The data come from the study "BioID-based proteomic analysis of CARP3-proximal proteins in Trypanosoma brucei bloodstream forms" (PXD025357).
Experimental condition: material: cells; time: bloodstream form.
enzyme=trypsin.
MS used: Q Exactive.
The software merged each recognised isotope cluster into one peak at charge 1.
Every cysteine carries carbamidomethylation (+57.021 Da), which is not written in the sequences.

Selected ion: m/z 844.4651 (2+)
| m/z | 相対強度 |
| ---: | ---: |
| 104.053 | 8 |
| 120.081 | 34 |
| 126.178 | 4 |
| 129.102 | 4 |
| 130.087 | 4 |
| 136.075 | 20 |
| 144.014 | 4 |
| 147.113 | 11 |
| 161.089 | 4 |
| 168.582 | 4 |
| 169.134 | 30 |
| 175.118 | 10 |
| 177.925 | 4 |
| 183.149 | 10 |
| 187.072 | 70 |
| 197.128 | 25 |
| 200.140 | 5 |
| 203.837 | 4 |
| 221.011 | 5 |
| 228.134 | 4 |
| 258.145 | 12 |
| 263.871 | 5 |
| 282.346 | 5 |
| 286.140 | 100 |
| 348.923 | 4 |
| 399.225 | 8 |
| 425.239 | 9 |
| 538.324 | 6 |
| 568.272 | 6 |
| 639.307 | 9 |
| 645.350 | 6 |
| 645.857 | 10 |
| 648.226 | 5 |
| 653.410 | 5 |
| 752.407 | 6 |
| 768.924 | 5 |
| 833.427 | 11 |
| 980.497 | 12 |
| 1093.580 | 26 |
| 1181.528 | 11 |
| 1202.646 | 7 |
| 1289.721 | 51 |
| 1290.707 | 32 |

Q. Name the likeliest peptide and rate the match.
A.
- GEVLPVIDLLANGYSK [0.99]

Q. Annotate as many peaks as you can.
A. 147.113 y1; 568.272 y5; 639.307 y6; 752.407 y7; 980.497 y9; 1093.580 y10; 1289.721 y12; 645.350 y12^2; 187.072 b2; 286.140 b3; 399.225 b4; 129.102 y1-H2O; 130.087 y1-NH3; 258.145 a3; 169.134 internal PV-CO; 197.128 internal PV; 425.239 internal PVID; 538.324 internal PVIDL; 136.075 imm(Y)

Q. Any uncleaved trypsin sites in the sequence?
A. None.

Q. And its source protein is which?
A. Large ribosomal subunit protein uL15 (RPL27A, O15883), residues 93 to 108.

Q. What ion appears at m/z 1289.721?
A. m/z 1289.721: y12, the last 12 residues (PVIDLLANGYSK), charge 1+.